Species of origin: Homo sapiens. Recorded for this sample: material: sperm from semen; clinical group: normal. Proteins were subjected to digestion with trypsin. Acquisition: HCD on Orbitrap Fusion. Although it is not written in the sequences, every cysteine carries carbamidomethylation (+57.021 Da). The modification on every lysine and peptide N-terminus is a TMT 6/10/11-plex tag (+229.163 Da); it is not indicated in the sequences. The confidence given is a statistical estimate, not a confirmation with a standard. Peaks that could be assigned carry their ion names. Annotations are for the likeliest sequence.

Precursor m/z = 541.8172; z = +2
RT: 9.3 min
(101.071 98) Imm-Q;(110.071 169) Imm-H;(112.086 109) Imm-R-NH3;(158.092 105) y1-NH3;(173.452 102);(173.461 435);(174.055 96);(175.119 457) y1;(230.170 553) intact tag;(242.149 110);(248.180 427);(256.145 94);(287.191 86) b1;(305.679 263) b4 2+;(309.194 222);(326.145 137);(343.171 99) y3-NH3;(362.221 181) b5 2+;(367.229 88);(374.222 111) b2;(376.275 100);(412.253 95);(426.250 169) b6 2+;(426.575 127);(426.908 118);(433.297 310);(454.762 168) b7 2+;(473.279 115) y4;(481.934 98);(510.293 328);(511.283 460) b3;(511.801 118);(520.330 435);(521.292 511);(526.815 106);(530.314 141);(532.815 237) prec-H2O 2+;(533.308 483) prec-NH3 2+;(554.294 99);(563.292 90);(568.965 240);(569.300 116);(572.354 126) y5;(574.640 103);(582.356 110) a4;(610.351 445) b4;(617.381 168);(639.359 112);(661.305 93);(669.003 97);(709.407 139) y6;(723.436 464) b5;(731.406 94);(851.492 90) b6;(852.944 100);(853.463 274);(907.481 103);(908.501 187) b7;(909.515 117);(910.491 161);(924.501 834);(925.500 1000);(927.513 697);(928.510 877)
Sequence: GSHVLQGR - 0.99
Calculated mass: 1081.6195 Da; Precursor mass error: +0.3 ppm; Intensity explained: 36%; Bond coverage: 7 of 7; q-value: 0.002; Protein match: Zinc-alpha-2-glycoprotein (AZGP1, P25311); Residues: 113-120; Species: Homo sapiens; Neutral mass: 1081.620 Da; Peptide ends: one end was not made by the enzyme